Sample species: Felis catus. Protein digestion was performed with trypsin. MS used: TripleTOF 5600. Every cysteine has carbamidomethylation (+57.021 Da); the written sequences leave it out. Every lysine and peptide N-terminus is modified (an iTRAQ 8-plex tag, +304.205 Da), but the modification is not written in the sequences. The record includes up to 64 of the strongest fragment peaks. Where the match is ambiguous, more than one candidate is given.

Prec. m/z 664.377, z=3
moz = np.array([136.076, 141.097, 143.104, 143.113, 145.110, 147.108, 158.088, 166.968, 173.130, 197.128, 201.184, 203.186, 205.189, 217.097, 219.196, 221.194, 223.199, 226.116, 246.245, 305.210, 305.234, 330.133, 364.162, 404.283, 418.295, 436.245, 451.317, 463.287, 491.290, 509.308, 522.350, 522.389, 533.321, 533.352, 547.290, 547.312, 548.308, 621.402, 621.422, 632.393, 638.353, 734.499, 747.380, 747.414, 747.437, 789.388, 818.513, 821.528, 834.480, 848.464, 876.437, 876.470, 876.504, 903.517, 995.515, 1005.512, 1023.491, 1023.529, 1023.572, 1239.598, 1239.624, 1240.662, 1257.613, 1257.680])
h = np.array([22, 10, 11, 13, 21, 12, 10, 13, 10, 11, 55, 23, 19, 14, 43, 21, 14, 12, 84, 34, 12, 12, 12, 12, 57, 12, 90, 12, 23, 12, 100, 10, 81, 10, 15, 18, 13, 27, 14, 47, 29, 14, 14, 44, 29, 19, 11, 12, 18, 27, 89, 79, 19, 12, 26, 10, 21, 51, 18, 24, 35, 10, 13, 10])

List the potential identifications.
IDVDEFFSLVAK (very strong)

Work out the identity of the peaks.
305.210 [whole tag] | 418.295 [b1] | 451.317 [y1] | 522.350 [y2] | 533.321 [b2] | 621.422 [y3] | 632.393 [b3] | 734.499 [y4] | 747.414 [b4] | 821.528 [y5] | 848.464 [a5] | 876.470 [b5] | 1005.512 [b6-H2O] | 1023.529 [b6] | 1239.624 [b8-H2O] | 1257.613 [b8]

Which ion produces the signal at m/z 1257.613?
The peak at m/z 1257.613 comes from b8, that is, the first 8 residues (IDVDEFFS), charge 1+.